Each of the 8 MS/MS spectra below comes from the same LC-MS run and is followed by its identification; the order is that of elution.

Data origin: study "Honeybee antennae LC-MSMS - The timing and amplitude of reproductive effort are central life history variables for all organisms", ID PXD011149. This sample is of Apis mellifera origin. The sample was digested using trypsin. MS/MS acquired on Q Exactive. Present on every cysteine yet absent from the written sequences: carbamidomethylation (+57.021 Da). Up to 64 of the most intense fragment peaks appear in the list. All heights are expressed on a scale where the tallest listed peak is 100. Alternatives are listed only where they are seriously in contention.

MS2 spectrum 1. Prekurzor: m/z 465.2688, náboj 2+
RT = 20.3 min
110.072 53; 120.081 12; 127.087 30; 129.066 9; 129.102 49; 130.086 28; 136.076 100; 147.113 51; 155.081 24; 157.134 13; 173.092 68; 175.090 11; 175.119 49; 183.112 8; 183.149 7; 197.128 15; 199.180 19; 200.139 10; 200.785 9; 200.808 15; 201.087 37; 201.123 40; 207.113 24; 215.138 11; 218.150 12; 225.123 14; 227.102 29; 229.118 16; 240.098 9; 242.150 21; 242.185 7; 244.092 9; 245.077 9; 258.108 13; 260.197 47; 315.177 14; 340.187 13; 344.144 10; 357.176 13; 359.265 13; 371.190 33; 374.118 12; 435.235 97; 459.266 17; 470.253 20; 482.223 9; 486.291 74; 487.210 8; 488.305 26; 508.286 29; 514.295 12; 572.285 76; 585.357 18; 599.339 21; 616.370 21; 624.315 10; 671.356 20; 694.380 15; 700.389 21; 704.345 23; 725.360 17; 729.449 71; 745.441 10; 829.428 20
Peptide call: AELQEVIK
Reliability: 99%
Protein match: Proteasome subunit alpha type (551956, A0A7M7ILI3) | Taxon: Apis mellifera | Precursor neutral mass: 928.523 Da
Matched peaks:
- y(1)-H2O, 129.10
- y(1)-NH3, 130.09
- y(1), 147.11
- a(2), 173.09
- b(2), 201.09
- y(2)-H2O, 242.19
- y(2), 260.20
- int. QEV, 357.18
- y(3), 359.27
- int. ELQ, 371.19
- y(4), 488.31
- y(5)-NH3, 599.34
- y(5), 616.37
- y(6), 729.45

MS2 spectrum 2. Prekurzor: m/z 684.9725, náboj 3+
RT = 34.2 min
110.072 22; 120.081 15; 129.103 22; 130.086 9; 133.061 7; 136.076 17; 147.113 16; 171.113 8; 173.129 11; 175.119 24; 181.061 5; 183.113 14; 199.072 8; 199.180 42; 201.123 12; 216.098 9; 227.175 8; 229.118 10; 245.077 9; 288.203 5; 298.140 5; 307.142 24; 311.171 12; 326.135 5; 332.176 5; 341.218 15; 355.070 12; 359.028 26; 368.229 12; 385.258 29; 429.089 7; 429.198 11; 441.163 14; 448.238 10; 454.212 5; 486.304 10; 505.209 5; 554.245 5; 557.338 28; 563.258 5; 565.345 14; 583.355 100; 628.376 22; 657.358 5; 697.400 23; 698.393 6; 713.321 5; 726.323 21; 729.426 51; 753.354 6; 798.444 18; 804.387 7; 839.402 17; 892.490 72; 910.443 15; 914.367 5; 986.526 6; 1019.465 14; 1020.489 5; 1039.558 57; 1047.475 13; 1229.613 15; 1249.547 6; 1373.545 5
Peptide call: LLDSTNCTEHEGELFCK
Reliability: 90%
Protein match: Muscle LIM protein Mlp84B isoform X1 (411285, A0A7M7IM42) | Taxon: Apis mellifera | Precursor neutral mass: 2051.896 Da
Matched peaks:
- imm(H), 110.07
- imm(F), 120.08
- y(1)-H2O, 129.10
- y(1)-NH3, 130.09
- y(1), 147.11
- a(2), 199.18
- b(2), 227.18
- y(2), 307.14
- y(3), 454.21
- y(6), 753.35
- y(8), 1019.47
- y(10), 1249.55

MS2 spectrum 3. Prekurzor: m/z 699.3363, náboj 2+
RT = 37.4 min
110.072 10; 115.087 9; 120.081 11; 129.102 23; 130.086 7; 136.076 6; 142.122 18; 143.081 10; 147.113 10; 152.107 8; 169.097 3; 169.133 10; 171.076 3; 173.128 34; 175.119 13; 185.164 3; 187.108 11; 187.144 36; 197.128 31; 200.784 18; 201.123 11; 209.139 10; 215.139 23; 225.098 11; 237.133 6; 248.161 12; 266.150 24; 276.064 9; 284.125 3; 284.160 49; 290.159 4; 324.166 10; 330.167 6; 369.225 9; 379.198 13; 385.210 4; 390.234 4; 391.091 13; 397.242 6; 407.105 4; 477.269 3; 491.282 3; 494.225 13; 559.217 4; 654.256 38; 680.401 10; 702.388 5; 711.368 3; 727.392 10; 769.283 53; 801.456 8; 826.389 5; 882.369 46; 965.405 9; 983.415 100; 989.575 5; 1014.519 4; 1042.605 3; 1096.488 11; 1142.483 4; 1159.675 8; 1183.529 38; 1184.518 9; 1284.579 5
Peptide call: LTSITLDCDMTK
Reliability: 99%
Protein match: NPC intracellular cholesterol transporter 2 homolog a (551922, A0A7M7TFS9) | Taxon: Apis mellifera | Precursor neutral mass: 1396.658 Da
Matched peaks:
- y(1)-H2O, 129.10
- y(1)-NH3, 130.09
- y(1), 147.11
- int. SI-CO, 173.13
- a(2), 187.14
- b(2)-H2O, 197.13
- int. SI, 201.12
- b(2), 215.14
- y(2), 248.16
- int. DC, 276.06
- b(3)-H2O, 284.16
- int. TLD, 330.17
- y(3), 379.20
- int. DCD, 391.09
- b(4)-H2O, 397.24
- int. CDM, 407.11
- y(4), 494.23
- y(5), 654.26
- y(6), 769.28
- y(7), 882.37
- y(8)-H2O, 965.41
- y(8), 983.42
- y(9), 1096.49
- y(10), 1183.53
- y(11), 1284.58

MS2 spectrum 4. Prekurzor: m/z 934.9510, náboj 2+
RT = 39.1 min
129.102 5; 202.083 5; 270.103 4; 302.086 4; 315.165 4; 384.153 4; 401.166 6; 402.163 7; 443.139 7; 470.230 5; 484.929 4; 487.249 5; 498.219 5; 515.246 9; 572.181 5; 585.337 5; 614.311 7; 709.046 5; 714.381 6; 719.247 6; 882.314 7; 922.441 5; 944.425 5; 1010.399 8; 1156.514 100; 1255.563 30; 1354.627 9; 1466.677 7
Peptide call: AESNLVVPDDDEFYKK
Reliability: 90%
Protein match: Alpha-tocopherol transfer protein isoform X1 (727007, A0A7M7FZI2) | Taxon: Apis mellifera | Precursor neutral mass: 1867.887 Da
Matched peaks:
- y(1)-H2O, 129.10
- int. SN, 202.08
- b(3)-H2O, 270.10
- int. SNL, 315.17
- b(4)-H2O, 384.15
- b(4), 402.16
- int. PDDD, 443.14
- a(5), 487.25
- b(5)-NH3, 498.22
- b(5), 515.25
- int. PDDDE, 572.18
- y(4), 585.34
- b(6), 614.31
- y(5), 714.38
- int. PDDDEF, 719.25
- y(7), 944.43
- y(9), 1156.51
- y(10), 1255.56
- y(11), 1354.63

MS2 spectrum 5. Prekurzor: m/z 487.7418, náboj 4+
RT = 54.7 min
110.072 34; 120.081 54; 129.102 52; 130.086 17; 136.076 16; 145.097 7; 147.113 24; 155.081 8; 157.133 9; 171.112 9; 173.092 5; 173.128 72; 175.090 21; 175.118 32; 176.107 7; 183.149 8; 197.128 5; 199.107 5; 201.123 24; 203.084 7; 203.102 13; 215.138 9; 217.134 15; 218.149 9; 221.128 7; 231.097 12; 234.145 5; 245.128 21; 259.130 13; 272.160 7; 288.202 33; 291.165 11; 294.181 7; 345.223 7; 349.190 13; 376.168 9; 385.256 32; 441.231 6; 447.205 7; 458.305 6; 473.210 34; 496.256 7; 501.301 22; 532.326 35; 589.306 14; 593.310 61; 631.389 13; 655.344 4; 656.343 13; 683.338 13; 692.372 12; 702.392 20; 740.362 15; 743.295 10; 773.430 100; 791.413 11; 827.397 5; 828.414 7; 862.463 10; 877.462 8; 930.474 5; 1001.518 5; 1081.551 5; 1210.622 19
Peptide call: MATELYTHATHVPFMAK
Reliability: 99%
Protein match: Microtubule-associated protein futsch isoform X1 (LOC409051, A0A7M7L2Y3) | Taxon: Apis mellifera | Precursor neutral mass: 1946.938 Da
Matched peaks:
- imm(H), 110.07
- imm(F), 120.08
- y(1)-H2O, 129.10
- y(1)-NH3, 130.09
- imm(Y), 136.08
- y(1), 147.11
- a(2), 175.09
- y(2)-NH3, 201.12
- b(2), 203.08
- y(2), 218.15
- y(3), 349.19
- int. PFM, 376.17
- int. HATH, 447.21
- int. YTHA, 473.21
- y(4), 496.26
- y(5), 593.31
- y(6), 692.37
- y(8), 930.47
- y(9), 1001.52

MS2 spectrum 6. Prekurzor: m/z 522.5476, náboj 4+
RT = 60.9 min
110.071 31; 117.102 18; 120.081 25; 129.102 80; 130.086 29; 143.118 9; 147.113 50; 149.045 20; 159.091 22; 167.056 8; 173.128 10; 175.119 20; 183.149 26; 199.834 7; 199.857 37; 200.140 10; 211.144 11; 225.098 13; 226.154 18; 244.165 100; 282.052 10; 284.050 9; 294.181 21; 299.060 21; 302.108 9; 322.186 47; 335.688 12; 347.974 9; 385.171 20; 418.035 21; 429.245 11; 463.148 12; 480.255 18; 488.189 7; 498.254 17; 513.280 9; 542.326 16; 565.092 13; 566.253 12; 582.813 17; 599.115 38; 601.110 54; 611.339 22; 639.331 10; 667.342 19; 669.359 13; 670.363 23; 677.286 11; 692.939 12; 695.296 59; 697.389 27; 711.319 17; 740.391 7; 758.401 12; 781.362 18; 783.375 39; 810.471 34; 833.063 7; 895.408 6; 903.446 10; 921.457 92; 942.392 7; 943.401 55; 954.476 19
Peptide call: AKPGTELLIPICGLHKDPK
Reliability: 90%
Protein match: Cytochrome P450 9e2 (LOC724211, A0A7M7FYK6) | Taxon: Apis mellifera | Precursor neutral mass: 2086.161 Da
Matched peaks:
- imm(H), 110.07
- y(1)-H2O, 129.10
- y(1)-NH3, 130.09
- y(1), 147.11
- b(2), 200.14
- y(2)-H2O, 226.15
- y(2), 244.17
- int. PGTE, 385.17
- int. PGTEL, 498.25
- y(10)^2, 582.81
- int. PGTELL, 611.34
- b(7), 697.39
- b(8), 810.47
- y(8), 954.48
Probably co-isolated: KAGTAIESIEEDFR (3+, m/z 522.60): y(1) 175.12, y(2) 322.19, b(5) 429.25, b(6) 542.33, y(4) 566.25, y(5) 695.30, b(8) 758.40

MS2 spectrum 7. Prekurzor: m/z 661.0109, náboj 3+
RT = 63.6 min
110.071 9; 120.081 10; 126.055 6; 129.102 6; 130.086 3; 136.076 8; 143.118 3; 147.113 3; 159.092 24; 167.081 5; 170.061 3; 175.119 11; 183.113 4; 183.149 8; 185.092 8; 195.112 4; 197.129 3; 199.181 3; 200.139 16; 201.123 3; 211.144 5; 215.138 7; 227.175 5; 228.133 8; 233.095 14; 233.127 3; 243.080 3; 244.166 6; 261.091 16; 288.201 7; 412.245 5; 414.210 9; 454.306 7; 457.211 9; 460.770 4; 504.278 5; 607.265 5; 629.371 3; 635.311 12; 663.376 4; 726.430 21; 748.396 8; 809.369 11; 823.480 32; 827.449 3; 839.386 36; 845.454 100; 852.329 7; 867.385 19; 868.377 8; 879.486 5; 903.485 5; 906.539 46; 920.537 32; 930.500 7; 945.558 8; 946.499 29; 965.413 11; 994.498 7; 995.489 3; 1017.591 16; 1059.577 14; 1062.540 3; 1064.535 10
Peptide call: MFGRDPYPPPPPPPFLR
Reliability: 99%
Protein match: RNA-binding protein lark isoform X1 (LOC551446, A0A7M7SRP1) | Taxon: Apis mellifera | Precursor neutral mass: 1980.011 Da
Matched peaks:
- imm(F), 120.08
- imm(Y), 136.08
- y(1), 175.12
- y(2), 288.20
- y(7)^2, 412.25
- y(8)^2, 460.77
- b(5), 607.27
- y(5), 629.37
- y(6), 726.43
- y(7), 823.48
- a(7), 839.39
- b(7), 867.39
- y(8), 920.54
- y(9), 1017.59

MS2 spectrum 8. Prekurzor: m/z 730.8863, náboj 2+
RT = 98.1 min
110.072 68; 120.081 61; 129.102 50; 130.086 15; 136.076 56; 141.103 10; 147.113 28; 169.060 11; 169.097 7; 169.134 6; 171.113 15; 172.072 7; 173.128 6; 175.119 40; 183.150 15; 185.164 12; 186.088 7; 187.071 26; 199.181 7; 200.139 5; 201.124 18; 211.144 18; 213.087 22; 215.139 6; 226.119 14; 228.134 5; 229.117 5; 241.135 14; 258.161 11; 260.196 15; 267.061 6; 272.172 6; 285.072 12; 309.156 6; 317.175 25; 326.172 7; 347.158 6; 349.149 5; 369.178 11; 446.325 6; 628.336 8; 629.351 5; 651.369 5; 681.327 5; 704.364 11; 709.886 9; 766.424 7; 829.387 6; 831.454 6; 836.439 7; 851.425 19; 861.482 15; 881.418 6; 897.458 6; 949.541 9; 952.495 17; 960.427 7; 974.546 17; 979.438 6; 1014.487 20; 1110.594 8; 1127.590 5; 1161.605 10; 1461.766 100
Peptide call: EGLPDLNAYLDKL
Reliability: 90%
Protein match: Translation elongation factor 2 isoform X1 (409167, A0A7M7IFF9) | Taxon: Apis mellifera | Precursor neutral mass: 1459.758 Da
Matched peaks:
- imm(Y), 136.08
- b(2)-H2O, 169.06
- b(2), 187.07
- y(2), 260.20
- y(5), 651.37
- y(7), 836.44
- y(8), 949.54
- y(10), 1161.61